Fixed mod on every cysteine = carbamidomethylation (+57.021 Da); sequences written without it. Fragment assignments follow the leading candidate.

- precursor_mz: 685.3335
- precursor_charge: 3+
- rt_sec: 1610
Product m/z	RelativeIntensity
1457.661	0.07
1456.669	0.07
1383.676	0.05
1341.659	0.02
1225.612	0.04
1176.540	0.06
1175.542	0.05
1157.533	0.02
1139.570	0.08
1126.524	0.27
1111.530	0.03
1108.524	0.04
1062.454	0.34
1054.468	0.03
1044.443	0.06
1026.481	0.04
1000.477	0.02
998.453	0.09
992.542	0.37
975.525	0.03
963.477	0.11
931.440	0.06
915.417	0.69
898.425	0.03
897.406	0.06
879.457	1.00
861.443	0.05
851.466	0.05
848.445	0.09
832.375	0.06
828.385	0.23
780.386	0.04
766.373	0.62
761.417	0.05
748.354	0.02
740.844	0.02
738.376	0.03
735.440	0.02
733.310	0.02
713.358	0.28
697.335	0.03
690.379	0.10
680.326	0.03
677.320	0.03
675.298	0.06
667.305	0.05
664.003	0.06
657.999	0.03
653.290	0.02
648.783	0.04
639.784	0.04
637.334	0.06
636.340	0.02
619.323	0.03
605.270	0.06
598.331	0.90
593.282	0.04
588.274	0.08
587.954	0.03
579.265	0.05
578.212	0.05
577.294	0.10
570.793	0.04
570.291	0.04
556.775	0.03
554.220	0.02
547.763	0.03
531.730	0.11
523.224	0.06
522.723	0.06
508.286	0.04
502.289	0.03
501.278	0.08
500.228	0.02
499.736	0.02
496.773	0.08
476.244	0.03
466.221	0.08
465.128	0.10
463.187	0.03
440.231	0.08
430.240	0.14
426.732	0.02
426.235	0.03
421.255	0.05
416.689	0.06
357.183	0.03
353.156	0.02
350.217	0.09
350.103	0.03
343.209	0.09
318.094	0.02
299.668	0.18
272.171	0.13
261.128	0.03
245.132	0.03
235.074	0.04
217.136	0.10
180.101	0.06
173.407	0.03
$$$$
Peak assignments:
- 272.171: y2 +PR
- 343.209: y3 +A
- 430.240: y4 +S
- 501.278: y5 +A
- 598.331: y6 +P
- 299.668: y6++
- 713.358: y7 +D
- 357.183: y7++
- 828.385: y8 +D
- 915.417: y9 +S
- 1062.454: y10 +M(ox)
- 531.730: y10++
- 1175.542: y11 +L
- 588.274: y11++
- 350.217: b3 +IVH
- 421.255: b4 +A
- 508.286: b5 +S
- 637.334: b6 +E
- 766.373: b7 +E
- 879.457: b8 +I
- 440.231: b8++
- 992.542: b9 +L
- 496.773: b9++
- 1139.570: b10 +M(ox)
- 570.291: b10++
- 1456.669: b13 +SDD
- 897.406: y9-H2O
- 998.453: y10-CH4SO
- 1044.443: y10-H2O
- 522.723: y10-H2O++
- 1157.533: y11-H2O
- 579.265: y11-H2O++
- 619.323: b6-H2O
- 748.354: b7-H2O
- 861.443: b8-H2O
- 931.440: b18-H2O++
- 738.376: a7
- 851.466: a8
- 664.003: prec-CH4SO+++
- 235.074: internal-M(ox)S
- 261.128: internal-LM(ox)
- 318.094: internal-SDD
- 350.103: internal-M(ox)SD
- 463.187: internal-LM(ox)SD
- 465.128: internal-M(ox)SDD
- 523.224: y10-H2O++ 13C
- 570.793: b10++ 13C
- 1176.540: y11 13C
- 1457.661: b13 13C
Leading candidate: IVHASEEILM(ox)SDDPASAPR, 99%
PTMs: oxidation on M10; Molecular formula: C86H140N24O32S; Calculated monoisotopic mass: 2052.9786 Da; Precursor mass error: +0.0 ppm; Protein: Phosphate acyltransferase (plsX, A0A0D8FVR4); Protein positions: 53-71; Taxon: Ferrimicrobium acidiphilum; Residues whose order the peaks leave open: I1-H3, P18-R19

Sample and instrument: Sample from Ferrimicrobium acidiphilum DSM 19497. The protease here was trypsin. Setup: Orbitrap Fusion, HCD.